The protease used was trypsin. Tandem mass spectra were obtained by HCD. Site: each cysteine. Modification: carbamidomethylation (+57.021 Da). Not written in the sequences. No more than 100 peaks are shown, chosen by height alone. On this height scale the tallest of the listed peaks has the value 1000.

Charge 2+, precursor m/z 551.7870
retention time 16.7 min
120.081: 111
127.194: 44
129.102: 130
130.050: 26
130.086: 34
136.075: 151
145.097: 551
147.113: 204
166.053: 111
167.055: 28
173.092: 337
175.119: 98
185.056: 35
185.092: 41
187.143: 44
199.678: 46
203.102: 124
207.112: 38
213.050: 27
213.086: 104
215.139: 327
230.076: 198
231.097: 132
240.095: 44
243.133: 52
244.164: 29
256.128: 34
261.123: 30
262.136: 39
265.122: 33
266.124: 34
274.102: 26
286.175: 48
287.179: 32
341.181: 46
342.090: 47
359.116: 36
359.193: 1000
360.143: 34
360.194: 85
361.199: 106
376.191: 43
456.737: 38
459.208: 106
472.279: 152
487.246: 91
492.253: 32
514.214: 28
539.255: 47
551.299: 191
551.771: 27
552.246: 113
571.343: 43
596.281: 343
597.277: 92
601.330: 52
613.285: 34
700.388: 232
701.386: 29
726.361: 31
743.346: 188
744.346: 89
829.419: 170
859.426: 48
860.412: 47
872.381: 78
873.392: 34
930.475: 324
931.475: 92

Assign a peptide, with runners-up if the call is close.
TATEEVIPDK - 0.99

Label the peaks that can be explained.
129.102 -> y1-18, 130.086 -> y1-17, 145.097 -> a2, 147.113 -> y1, 173.092 -> b2, 185.092 -> internal PD-28, 203.102 -> internal TE-28, 213.086 -> internal PD, 231.097 -> internal TE, 256.128 -> b3-18, 262.136 -> y2, 286.175 -> y5^2, 341.181 -> y3-18, 359.193 -> y3, 360.143 -> internal TEE, 360.194 -> y3 M+1, 456.737 -> y8-18^2, 459.208 -> internal TEEV, 472.279 -> y4, 492.253 -> y9-18^2, 514.214 -> b5-18, 571.343 -> y5, 613.285 -> b6-18, 700.388 -> y6, 701.386 -> y6 M+1, 726.361 -> b7-18, 829.419 -> y7, 930.475 -> y8, 931.475 -> y8 M+1

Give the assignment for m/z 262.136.
The peak at m/z 262.136 comes from y2, that is, the last 2 residues (DK), charge 1+.

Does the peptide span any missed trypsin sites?
Missed sites: 0.